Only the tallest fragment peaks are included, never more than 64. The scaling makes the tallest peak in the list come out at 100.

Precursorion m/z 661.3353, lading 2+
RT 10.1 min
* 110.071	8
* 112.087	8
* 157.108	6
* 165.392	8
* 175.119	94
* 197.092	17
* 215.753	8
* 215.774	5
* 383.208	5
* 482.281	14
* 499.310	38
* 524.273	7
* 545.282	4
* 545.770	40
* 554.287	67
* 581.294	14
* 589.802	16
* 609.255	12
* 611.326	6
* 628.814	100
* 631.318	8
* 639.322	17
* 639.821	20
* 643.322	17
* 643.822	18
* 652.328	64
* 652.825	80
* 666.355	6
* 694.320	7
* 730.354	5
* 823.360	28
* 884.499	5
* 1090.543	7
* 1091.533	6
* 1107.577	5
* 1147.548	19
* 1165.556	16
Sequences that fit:
1. (ac)-TAPSGTHEPARR | 99%
Elemental formula: C54H88N20O19 | Calculated mass: 1320.6535 Da | Explained intensity: 68% | Backbone bonds with an ion: 6 of 11 | Protein match: Short chain dehydrogenase/reductase (FRAAL4034, Q0RIJ2) | Species: Frankia alni | Measured neutral mass: 1320.656 Da | Residues whose order the peaks leave open: P3-T6, P9-R11
Labelled peaks: Imm-H = 110.071 | Imm-R-NH3 = 112.087 | y1-H2O = 157.108 | y1 = 175.119 | b2-H2O = 197.092 | y6++ = 383.208 | y4-NH3 = 482.281 | y4 = 499.310 | y10-H2O++ = 545.282 | y10-NH3++ = 545.770 | y10++ = 554.287 | y11-NH3++ = 581.294 | y11++ = 589.802 | y5-NH3 = 611.326 | precursor-H2O++ = 652.328 | precursor-NH3++ = 652.825 | b7 = 694.320 | b8 = 823.360 | y10-NH3 = 1090.543 | y10 = 1107.577 | b11 = 1147.548

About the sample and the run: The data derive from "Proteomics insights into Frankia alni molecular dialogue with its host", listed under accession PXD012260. Organism(s): Frankia alni ACN14a. Conditions of this sample: strain: ACN14a. The proteins had been digested by trypsin. The mass spectrometer was Q Exactive.